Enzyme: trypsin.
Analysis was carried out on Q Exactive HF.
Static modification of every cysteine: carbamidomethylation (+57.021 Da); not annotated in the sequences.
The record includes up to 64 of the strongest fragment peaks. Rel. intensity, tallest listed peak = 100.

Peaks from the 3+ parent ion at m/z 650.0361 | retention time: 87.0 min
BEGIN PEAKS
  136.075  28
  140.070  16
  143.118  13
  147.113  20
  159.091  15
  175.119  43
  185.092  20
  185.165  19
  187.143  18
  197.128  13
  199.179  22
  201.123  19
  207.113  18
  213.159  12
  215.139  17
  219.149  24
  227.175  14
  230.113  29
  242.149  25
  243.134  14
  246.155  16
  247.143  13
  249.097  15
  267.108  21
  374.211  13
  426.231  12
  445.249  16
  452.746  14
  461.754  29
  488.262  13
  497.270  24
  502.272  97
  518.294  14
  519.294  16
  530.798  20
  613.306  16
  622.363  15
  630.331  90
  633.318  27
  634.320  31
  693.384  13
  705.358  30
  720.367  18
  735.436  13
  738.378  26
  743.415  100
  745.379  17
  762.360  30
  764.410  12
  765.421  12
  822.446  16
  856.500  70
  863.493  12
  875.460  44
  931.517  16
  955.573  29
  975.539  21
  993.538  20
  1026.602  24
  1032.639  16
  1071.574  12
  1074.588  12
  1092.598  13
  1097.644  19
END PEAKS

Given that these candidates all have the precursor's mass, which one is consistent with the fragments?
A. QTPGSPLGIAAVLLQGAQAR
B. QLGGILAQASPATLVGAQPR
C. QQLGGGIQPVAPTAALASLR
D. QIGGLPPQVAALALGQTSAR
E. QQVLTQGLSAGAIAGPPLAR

Choice A, QTPGSPLGIAAVLLQGAQAR.

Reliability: 0.99
What each peak is: 175.119 -> y1, 185.092 -> internal SP, 185.165 -> internal VL-CO, 199.179 -> internal LL-CO, 213.159 -> internal VL, 227.175 -> internal LL, 230.113 -> b2, 242.149 -> internal LQ, 246.155 -> y2, 374.211 -> y3, 445.249 -> y4, 502.272 -> y5, 613.306 -> y6-NH3, 630.331 -> y6, 720.367 -> b8-H2O, 738.378 -> b8, 743.415 -> y7, 856.500 -> y8, 955.573 -> y9, 975.539 -> b11-H2O, 993.538 -> b11, 1026.602 -> y10, 1074.588 -> b12-H2O, 1092.598 -> b12, 1097.644 -> y11